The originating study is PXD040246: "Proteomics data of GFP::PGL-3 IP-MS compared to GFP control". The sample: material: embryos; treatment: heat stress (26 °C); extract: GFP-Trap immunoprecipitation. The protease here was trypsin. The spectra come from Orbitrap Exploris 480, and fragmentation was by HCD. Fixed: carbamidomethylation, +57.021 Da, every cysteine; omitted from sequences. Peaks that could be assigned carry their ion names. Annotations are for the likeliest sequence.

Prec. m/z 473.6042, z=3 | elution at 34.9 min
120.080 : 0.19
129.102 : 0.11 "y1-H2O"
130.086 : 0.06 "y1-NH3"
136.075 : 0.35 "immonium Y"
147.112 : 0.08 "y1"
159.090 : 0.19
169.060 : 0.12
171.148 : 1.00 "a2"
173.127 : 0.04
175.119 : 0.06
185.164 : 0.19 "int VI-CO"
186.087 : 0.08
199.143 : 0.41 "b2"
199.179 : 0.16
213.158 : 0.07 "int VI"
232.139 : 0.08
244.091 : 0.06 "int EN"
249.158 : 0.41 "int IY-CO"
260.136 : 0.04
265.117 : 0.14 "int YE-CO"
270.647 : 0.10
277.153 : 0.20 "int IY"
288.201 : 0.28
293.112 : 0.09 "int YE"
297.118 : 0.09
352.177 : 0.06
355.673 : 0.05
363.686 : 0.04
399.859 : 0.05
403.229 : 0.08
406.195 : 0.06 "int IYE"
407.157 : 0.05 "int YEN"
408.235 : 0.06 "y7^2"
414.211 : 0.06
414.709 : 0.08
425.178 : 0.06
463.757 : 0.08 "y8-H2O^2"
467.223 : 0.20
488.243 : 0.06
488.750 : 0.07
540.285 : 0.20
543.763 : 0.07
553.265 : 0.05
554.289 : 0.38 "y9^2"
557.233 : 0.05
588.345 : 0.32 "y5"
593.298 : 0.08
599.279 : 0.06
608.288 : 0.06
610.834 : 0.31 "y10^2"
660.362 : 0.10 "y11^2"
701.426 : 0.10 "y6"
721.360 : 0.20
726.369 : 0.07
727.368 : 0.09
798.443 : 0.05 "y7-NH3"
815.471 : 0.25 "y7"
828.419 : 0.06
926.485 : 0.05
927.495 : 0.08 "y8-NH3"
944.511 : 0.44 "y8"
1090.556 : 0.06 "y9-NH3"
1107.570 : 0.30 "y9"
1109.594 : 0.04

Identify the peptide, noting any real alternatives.
VVIYENIDGLRK
Confidence: 0.99